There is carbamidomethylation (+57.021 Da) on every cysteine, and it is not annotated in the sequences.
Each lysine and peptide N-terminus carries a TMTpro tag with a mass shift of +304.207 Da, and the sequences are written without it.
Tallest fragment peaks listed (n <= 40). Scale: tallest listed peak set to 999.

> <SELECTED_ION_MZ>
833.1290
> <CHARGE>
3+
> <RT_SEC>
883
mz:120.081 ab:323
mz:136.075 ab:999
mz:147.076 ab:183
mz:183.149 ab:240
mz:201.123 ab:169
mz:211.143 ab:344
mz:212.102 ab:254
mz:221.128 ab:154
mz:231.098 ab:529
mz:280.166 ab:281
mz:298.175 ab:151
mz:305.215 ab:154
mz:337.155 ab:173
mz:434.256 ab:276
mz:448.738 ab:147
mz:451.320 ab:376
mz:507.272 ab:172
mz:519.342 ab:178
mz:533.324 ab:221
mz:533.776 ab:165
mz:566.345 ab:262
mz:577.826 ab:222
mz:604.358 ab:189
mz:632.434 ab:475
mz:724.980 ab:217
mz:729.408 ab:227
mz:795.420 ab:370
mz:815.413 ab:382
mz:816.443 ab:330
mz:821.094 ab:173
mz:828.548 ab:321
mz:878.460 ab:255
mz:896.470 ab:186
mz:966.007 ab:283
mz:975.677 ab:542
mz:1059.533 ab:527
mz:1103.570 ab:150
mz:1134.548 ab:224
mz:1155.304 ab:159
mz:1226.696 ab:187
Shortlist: {"EVFDTYLVPISISYDK": "99%"}
Modified residues: only the fixed ones
Formula: C105[13C]14H183N19[15N]4O34
Theoretical neutral mass: 2496.3649 Da
Error: +0.1 ppm
Cleavages seen: 10 of 15
Protein match: Dihydroxyacetone phosphate acyltransferase (GNPAT, O15228)
Organism: Homo sapiens
Observed mass: 2496.365 Da
Order not shown by the fragments: F3-D4, L7-V8, P9-I12
Explained peaks: 120.081: F immonium | 136.075: Y immonium | 183.149: PI-CO internal | 201.123: IS internal | 211.143: PI internal | 280.166: PIS-H2O internal | 298.175: PIS internal | 305.215: intact tag | 434.256: b1 | 451.320: y1 | 533.324: b2 | 566.345: y2 | 729.408: y3 | 795.420: b4 | 816.443: y4 | 878.460: b5-H2O | 896.470: b5 | 1059.533: b6 | 1226.696: y8

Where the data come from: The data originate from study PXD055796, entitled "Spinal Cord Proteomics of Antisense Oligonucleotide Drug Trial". This sample is of Homo sapiens origin. Experimental condition: run type: fraction series; material: spinal cord tissue; extract: high-pH reversed-phase peptide fraction; fraction: 06. Protease for the digest: trypsin. Mass spectrometer Orbitrap Astral, fragmentation HCD.